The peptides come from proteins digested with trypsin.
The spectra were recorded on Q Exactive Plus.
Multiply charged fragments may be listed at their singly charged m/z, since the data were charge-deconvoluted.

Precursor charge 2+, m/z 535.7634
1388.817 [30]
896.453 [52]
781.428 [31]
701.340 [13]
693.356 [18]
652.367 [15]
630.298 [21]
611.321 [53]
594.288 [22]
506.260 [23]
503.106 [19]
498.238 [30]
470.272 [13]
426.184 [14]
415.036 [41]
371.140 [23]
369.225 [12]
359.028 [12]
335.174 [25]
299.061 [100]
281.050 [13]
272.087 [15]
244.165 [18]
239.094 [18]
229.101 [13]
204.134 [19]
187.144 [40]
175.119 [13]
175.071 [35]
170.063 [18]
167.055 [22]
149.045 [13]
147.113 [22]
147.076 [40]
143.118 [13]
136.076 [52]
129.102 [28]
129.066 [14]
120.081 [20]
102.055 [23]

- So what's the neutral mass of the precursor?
  A neutral mass of 1069.512 Da follows from (m/z − 1.00728) × 2.

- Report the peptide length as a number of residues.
  Its length is 10 residues.

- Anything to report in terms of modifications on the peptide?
  No.

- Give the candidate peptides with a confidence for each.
  SSDGILYMGK
Match confidence: 0.99

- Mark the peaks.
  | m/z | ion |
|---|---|
| 129.102 | y_1-H2O |
| 136.076 | imm Y |
| 147.076 | a_2 |
| 147.113 | y_1 |
| 175.071 | b_2 |
| 204.134 | y_2 |
| 272.087 | b_3-H2O |
| 335.174 | y_3 |
| 498.238 | y_4 |
| 611.321 | y_5 |
| 781.428 | y_7 |
| 896.453 | y_8 |

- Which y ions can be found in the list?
  y1, y2, y3, y4, y5, y7 and y8.

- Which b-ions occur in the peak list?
  b2.

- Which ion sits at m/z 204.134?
  m/z 204.134 = y_2; the last 2 residues (GK), charge 1+.

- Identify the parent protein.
  Serine/threonine-protein kinase/endoribonuclease IRE1 (ERN1, O75460), residues 111 to 120.